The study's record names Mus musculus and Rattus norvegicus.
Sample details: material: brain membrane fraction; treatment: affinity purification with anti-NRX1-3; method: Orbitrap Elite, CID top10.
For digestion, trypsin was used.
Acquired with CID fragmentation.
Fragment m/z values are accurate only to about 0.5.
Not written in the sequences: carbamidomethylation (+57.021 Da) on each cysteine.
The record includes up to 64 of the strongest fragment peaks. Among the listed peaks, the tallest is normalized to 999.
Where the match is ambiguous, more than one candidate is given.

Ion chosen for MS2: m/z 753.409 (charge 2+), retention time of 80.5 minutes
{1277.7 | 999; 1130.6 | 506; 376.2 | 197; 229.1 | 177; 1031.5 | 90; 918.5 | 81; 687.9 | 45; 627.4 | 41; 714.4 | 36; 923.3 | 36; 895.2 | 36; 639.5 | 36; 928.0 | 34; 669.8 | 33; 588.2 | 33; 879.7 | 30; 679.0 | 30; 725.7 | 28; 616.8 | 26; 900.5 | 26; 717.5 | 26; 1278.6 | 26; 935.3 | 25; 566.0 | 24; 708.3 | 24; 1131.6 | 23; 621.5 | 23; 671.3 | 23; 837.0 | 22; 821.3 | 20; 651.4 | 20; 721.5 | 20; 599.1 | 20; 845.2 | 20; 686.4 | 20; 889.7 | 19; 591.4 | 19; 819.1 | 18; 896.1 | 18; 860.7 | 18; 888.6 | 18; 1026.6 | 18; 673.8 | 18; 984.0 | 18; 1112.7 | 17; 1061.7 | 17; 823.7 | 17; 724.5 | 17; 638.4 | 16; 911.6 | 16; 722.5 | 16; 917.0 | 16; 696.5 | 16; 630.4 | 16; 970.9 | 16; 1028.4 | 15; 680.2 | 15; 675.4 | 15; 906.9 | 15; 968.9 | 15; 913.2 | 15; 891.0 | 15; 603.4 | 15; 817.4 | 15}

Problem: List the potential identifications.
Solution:
#1 KYSTFSGFLVFPL, 99%

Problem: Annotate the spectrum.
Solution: y2 (229.1); y3 (376.2); y5 (588.2); y8 (879.7); b5 (627.4); b6 (714.4); b8 (918.5); b9 (1031.5); b10 (1130.6); b10 2+ (566.0); b11 (1277.7); b11 2+ (639.5); y6-H2O (717.5); b8-H2O (900.5); b10 isotope (1131.6); b11 isotope (1278.6)

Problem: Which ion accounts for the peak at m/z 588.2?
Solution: The ion y5 accounts for m/z 588.2: the last 5 residues (LVFPL), charge 1+.

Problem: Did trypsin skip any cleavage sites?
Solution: The peptide has 1, after K1.

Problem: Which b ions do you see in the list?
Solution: b5, b6, b8, b9, b10 and b11.